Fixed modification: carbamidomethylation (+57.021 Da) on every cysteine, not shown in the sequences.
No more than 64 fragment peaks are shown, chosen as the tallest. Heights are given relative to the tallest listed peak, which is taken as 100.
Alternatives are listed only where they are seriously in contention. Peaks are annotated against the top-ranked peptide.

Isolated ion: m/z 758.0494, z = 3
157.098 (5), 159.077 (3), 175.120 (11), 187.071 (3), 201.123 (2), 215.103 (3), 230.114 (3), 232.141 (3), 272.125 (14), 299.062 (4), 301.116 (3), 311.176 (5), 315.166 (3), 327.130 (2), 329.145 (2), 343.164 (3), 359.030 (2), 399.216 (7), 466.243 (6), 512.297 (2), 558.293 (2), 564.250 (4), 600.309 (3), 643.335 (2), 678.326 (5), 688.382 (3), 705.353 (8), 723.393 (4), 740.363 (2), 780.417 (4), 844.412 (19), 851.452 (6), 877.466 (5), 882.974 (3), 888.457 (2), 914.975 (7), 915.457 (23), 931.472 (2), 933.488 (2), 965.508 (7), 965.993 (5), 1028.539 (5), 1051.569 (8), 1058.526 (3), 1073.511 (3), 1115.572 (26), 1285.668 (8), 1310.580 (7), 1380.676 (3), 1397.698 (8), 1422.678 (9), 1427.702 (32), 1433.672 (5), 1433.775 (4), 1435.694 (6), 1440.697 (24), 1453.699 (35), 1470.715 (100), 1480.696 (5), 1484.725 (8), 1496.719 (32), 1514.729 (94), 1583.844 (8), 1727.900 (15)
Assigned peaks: 1115.572 y11, 915.457 y9, 844.412 y8, 1727.900 y18, 272.125 b3, 175.120 y1, 1583.844 y16, 1051.569 y11-CH4SO, 1285.668 y13, 399.216 y3, 965.508 y20^2, 914.975 y19^2, 851.452 y9-CH4SO, 1028.539 y10, 157.098 b2, 780.417 y8-CH4SO, 723.393 y7-CH4SO, 343.164 b4, 315.166 a4, 882.974 y19-CH4SO^2, 1058.526 y22^2, 558.293 y11^2, 643.335 y13^2, 512.297 y4
Interpretation: GVDATTGSLGQGISIAGGM(ox)ALSHR
Estimated confidence: 99%
Modifications: oxidation on M19
Formula: C93H158N30O34S
Mass error: -0.6 ppm
Share of listed intensity explained: 30%
Cleavages seen: 14 of 23
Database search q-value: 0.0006
Order taken from the database: G1-V2, G7-S8, L9-Q11, G12-I13, G17-A20, S22-H23

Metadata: The analysed material came from Enterobacter cloacae. Sample details: strain: ATCC 23355; material: cell lysate; extract: streptavidin enrichment of click-labelled proteins. The protein sample was treated with trypsin for digestion. Acquisition instrument: Q Exactive Plus. Note that fragments of known charge are reported as if singly charged.